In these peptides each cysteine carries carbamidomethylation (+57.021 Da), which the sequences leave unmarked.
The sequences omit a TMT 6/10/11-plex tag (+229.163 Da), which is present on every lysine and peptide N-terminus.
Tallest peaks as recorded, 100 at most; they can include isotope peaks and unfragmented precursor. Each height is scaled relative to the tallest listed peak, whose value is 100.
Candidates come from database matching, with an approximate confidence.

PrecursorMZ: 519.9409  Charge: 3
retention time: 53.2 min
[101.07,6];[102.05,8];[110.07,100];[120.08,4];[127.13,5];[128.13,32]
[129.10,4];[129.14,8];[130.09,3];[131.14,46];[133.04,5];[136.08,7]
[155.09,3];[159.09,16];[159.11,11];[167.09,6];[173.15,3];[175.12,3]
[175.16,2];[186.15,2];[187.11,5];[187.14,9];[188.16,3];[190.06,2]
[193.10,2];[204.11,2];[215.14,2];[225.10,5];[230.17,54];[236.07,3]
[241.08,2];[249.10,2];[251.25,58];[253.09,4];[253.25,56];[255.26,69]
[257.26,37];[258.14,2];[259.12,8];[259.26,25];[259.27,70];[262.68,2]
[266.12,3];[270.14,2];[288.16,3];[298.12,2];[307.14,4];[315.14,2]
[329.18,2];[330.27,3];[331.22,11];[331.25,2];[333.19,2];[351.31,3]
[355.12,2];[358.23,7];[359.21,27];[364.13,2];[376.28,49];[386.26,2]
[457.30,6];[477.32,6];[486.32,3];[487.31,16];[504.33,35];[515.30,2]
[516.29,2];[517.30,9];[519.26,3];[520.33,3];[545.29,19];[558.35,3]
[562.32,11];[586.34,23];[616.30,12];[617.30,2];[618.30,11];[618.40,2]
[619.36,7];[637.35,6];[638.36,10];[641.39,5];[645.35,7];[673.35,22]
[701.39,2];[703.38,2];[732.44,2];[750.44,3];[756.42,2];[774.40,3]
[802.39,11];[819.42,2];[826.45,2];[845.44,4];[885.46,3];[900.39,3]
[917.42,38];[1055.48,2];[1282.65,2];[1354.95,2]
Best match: EWQEDHQK - high, 99%
Matched intensity: 48%; Backbone bonds with an ion: 7 of 7; Species: Mytilus galloprovincialis; Precursor neutral mass: 1556.801 Da
Fragment assignments: 110.07 (H immonium), 230.17 (tag ion), 376.28 (y1), 131.14 (reporter), 917.42 (b5), 504.33 (y2), 128.13 (reporter), 359.21 (b1), 673.35 (b3), 545.29 (b2), 487.31 (y2-NH3), 159.09 (W immonium), 331.22 (a1), 802.39 (b4), 517.30 (a2), 129.14 (reporter), 102.05 (E immonium), 645.35 (a3), 101.07 (Q immonium), 127.13 (reporter), 641.39 (y3), 774.40 (a4), 900.39 (b5-NH3), 486.32 (y2-H2O), 885.46 (y5), 756.42 (y4)

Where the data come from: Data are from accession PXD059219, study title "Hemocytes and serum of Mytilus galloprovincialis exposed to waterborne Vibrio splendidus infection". Taxon: Mytilus galloprovincialis. Proteolysis: trypsin. Data acquired on LTQ Orbitrap Elite.